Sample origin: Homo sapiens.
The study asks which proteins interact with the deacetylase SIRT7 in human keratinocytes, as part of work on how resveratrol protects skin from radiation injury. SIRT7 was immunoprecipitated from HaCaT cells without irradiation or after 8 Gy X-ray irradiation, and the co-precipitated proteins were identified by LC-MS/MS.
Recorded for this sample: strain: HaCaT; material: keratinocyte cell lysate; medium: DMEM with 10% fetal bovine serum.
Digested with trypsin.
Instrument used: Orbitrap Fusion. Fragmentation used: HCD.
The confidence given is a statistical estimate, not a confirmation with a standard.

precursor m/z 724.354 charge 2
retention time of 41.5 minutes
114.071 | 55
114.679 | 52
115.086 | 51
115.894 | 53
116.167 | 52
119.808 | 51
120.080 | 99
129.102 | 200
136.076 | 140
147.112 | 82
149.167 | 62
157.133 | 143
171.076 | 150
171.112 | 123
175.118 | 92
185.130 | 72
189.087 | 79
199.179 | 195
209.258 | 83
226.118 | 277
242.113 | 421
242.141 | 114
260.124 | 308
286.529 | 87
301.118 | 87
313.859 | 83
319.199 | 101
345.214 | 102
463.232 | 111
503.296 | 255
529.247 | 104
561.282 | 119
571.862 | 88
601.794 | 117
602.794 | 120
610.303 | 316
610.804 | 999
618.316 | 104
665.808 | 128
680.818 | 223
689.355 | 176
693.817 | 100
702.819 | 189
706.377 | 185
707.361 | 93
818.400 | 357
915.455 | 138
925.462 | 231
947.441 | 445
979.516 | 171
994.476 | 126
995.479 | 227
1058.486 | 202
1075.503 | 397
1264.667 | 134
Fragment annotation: 171.076 is b2-H2O; 175.118 is y1; 189.087 is b2; 242.113 is b3-H2O; 260.124 is b3; 503.296 is y4; 529.247 is y9-H2O²⁺; 618.316 is y5; 689.355 is y6; 818.400 is y7; 947.441 is y8; 1075.503 is y9
Peptide: TSALQEEADSIQR
Conf.: high, 99%
Elemental formula: C58H98N18O25 | Matched intensity: 31% | Taxon: Homo sapiens | Neutral mass: 1446.693 Da | Order taken from the database: T1-S2, S10-Q12